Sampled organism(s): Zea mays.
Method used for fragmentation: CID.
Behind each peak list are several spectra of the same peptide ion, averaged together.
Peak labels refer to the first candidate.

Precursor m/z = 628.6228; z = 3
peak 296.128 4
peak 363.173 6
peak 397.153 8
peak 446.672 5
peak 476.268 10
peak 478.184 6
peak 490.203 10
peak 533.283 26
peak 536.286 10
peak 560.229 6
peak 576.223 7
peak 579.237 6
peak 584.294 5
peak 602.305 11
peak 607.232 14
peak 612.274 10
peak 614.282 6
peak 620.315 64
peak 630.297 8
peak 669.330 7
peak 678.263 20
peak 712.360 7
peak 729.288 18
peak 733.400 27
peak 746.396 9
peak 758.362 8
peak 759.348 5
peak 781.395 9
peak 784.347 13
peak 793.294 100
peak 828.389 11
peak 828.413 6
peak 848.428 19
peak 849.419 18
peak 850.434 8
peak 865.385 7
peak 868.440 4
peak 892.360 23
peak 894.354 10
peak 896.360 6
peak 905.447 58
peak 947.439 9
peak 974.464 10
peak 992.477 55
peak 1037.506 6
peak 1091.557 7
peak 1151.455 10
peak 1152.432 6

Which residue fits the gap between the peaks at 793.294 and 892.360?
That is a gap of 99.066, so it matches valine (V) (residue mass 99.068).

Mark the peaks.
y4: 476.268
y5: 533.283
y6: 620.315
y7: 733.400
y8: 848.428
y9: 905.447
y10: 992.477
y11: 1091.557
b3: 363.173
b4: 478.184
b5: 607.232
b6: 678.263
b7: 793.294
b7++: 397.153
b8: 892.360
b8++: 446.672
b9++: 490.203
b11: 1151.455
b11++: 576.223
y6-H2O: 602.305
y10-H2O: 974.464
y13-H2O++: 630.297
b7-CH4SO: 729.288
a5: 579.237
y8 isotope: 849.419
y8 2nd isotope: 850.434

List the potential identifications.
{"M[Oxidation]SKDEADVSGDLSGLTDK": 0.99}

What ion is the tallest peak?
Identity of m/z 793.294: b7 - the first 7 residues (MSKDEAD), charge 1+.